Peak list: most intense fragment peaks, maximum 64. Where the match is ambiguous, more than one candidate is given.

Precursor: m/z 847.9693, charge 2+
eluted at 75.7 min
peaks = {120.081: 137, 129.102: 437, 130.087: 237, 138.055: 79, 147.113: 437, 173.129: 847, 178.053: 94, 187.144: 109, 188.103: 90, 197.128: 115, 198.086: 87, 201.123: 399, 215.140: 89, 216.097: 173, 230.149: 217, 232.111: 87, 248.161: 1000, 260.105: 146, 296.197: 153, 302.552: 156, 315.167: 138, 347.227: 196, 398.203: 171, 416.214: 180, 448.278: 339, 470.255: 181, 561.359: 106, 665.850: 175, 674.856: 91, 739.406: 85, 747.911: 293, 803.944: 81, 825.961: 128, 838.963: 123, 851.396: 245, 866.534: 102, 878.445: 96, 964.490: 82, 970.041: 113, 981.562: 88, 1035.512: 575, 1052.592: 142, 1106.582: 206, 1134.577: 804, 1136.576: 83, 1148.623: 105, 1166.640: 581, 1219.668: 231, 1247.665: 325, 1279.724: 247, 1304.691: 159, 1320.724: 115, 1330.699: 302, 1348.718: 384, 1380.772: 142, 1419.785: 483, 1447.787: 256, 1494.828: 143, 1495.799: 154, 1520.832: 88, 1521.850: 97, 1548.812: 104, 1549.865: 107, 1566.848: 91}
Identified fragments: 129.102 -> y1-18 | 130.087 -> y1-17 | 147.113 -> y1 | 173.129 -> a2 | 187.144 -> int(TL-28) | 188.103 -> int(NT-28) | 197.128 -> int(TL-18) | 198.086 -> int(NT-18) | 201.123 -> b2 | 215.140 -> int(TL) | 216.097 -> int(NT) | 230.149 -> y2-18 | 248.161 -> y2 | 315.167 -> b3 | 347.227 -> y3 | 398.203 -> b4-18 | 416.214 -> b4 | 448.278 -> y4 | 561.359 -> y5 | 739.406 -> y14-17^2 | 747.911 -> y14^2 | 838.963 -> parent-18^2 | 851.396 -> b8 | 981.562 -> y9 | 1035.512 -> b10 | 1052.592 -> y10 | 1106.582 -> a11 | 1134.577 -> b11 | 1148.623 -> y11-18 | 1166.640 -> y11 | 1219.668 -> a12 | 1247.665 -> b12 | 1279.724 -> y12 | 1320.724 -> a13 | 1330.699 -> b13-18 | 1348.718 -> b13 | 1380.772 -> y13 | 1419.785 -> a14 | 1447.787 -> b14 | 1494.828 -> y14 | 1520.832 -> a15 | 1521.850 -> a15 M+1 | 1548.812 -> b15
Rank 1: SINTLNADLAVITVTK with a sodium ion in place of a proton (+21.982 Da); the site is not settled - 0.90
Precursor neutral mass: 1693.924 Da

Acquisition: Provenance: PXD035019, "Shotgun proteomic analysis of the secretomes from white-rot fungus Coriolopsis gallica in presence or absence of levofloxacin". Organism: Coriolopsis gallica. Sample conditions: strain: CLBE55 (BRFM 3473); material: culture supernatant (secretome); medium: M7 medium with 300 µM CuSO4. The proteins underwent trypsin digestion. Instrument used: Q Exactive HF.